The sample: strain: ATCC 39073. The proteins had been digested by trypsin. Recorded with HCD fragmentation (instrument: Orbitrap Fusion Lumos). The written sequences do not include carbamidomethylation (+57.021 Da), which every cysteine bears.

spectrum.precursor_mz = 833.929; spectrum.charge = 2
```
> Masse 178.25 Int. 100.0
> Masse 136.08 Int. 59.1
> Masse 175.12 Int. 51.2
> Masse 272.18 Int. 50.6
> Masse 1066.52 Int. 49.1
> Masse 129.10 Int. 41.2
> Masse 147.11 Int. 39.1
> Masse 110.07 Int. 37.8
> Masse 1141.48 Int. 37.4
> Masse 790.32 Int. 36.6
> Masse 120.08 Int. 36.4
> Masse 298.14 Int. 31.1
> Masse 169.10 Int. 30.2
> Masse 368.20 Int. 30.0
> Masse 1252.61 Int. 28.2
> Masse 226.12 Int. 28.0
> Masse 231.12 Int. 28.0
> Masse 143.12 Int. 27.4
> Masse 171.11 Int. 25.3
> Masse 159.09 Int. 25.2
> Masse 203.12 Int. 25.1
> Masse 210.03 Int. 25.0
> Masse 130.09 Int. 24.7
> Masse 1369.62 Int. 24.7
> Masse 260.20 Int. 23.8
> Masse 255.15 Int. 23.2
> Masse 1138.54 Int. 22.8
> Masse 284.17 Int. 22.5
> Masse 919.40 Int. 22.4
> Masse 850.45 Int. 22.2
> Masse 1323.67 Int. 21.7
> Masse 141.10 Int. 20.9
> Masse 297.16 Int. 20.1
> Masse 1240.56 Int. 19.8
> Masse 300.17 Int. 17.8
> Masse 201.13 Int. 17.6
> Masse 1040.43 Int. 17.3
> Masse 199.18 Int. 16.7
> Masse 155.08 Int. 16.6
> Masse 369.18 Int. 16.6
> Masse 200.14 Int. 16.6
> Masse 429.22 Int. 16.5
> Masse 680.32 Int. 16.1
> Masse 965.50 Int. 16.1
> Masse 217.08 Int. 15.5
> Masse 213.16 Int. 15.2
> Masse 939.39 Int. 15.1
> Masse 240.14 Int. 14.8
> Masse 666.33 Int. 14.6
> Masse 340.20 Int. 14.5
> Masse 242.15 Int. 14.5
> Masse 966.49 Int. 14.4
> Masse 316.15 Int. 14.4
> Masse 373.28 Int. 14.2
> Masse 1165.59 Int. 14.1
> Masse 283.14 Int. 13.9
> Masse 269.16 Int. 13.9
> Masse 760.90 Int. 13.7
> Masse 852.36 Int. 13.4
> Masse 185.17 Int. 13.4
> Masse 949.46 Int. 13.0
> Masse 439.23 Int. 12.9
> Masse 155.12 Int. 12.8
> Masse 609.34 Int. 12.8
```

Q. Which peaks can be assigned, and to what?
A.
- y1 +R, 175.12
- y7, 850.45
- y9 +TD, 1066.52
- y10 +V, 1165.59
- y11 +S, 1252.61
- y12 +A, 1323.67
- b2 +VM, 231.12
- a2, 203.12
- imm. Y, 136.08

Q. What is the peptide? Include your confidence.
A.
  VMLASVTDAYQAIER, probability 0.99
Another precursor seems to contribute: WLEVTTSGDWSEMK [z=2] - y1 147.11, b2 300.17, b3 429.22, y5 680.32, y7 852.36, y8 939.39, y11 1240.56